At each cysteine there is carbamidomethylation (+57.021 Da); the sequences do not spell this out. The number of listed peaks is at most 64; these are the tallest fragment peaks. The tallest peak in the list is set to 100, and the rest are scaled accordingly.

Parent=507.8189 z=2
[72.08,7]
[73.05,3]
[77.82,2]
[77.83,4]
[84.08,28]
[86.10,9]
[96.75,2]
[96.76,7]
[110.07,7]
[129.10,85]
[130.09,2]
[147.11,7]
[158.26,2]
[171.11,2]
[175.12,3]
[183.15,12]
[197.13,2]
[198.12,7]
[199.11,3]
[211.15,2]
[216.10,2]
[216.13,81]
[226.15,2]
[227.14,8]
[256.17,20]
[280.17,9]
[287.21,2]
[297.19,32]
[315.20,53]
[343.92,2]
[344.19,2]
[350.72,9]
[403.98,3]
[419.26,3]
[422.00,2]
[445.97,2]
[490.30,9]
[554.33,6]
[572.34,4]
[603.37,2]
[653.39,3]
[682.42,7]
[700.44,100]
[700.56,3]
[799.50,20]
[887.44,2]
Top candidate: SKVPIAGSKK
Estimated confidence: almost certain
Elemental formula: C45H83N13O13
Calculated mass: 1013.6233 Da
Mass error: -0.1 ppm
Share of listed intensity explained: 83%
Cleavages seen: 6 of 9
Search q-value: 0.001
Protein: Histone H2A (TRIADDRAFT_64252, B3S7K4)
Order not shown by the fragments: S1-K2, P4-I5, S8-K9
Peaks accounted for:
[72.08,7] <immonium V>
[73.05,3] <unknown>
[77.82,2] <unknown>
[77.83,4] <unknown>
[84.08,28] <immonium K-NH3>
[86.10,9] <immonium L/I>
[96.75,2] <unknown>
[96.76,7] <unknown>
[110.07,7] <unknown>
[129.10,85] <y1-H2O>
[130.09,2] <y1-NH3>
[147.11,7] <y1>
[158.26,2] <unknown>
[171.11,2] <unknown>
[175.12,3] <unknown>
[183.15,12] <int PI-CO>
[197.13,2] <int VP>
[198.12,7] <b2-H2O>
[199.11,3] <b2-NH3>
[211.15,2] <int PI>
[216.10,2] <unknown>
[216.13,81] <b2>
[226.15,2] <unknown>
[227.14,8] <unknown>
[256.17,20] <unknown>
[280.17,9] <unknown>
[287.21,2] <a3>
[297.19,32] <b3-H2O>
[315.20,53] <b3>
[343.92,2] <unknown>
[344.19,2] <int AGSK>
[350.72,9] <y7++>
[403.98,3] <unknown>
[419.26,3] <y4>
[422.00,2] <unknown>
[445.97,2] <unknown>
[490.30,9] <y5>
[554.33,6] <int PIAGSK>
[572.34,4] <unknown>
[603.37,2] <unknown>
[653.39,3] <b7>
[682.42,7] <unknown>
[700.44,100] <y7>
[700.56,3] <unknown>
[799.50,20] <y8>
[887.44,2] <unknown>

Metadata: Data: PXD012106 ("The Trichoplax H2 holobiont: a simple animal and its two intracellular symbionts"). The sample is from Trichoplax sp. H2. The sample: material: whole animals. Proteins were digested with trypsin. Measured on Q Exactive (HCD).